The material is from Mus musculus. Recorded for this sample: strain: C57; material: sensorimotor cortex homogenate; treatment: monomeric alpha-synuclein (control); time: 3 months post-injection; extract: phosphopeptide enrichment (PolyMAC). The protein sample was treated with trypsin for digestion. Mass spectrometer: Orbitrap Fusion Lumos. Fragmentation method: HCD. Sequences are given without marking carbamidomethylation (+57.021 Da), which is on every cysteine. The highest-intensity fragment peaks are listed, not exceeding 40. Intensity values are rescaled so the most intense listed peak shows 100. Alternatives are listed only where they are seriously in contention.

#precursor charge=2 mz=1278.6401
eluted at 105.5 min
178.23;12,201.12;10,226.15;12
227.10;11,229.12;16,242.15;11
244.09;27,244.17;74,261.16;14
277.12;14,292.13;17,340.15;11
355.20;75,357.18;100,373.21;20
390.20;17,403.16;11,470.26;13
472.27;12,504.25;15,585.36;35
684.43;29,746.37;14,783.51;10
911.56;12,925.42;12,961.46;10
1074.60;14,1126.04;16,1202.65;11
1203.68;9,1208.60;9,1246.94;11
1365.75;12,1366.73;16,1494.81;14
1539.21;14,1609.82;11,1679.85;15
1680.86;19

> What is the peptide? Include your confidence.
LDQLFEMADQYQYQVVLVEPK
Certainty: 0.99

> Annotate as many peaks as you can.
a2 at 201.12 | y2-H2O at 226.15 | int. EP at 227.10 | b2 at 229.12 | int. QL at 242.15 | int. DQ at 244.09 | y2 at 244.17 | int. LF at 261.16 | int. FE at 277.12 | int. QY at 292.13 | b3-NH3 at 340.15 | y3-H2O at 355.20 | b3 at 357.18 | y3 at 373.21 | int. LFE at 390.20 | b4 at 470.26 | y4 at 472.27 | int. DQLF at 504.25 | y5 at 585.36 | y6 at 684.43 | b6 at 746.37 | y8 at 911.56 | y11 at 1365.75 | y14 at 1679.85 | y14+i at 1680.86

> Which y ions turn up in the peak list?
y2, y3, y4, y5, y6, y8, y11 and y14.

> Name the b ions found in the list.
b2, b3, b4 and b6.

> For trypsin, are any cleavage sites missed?
None were missed.

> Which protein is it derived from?
2',3'-cyclic-nucleotide 3'-phosphodiesterase (Cnp, P16330), residues 130 to 150.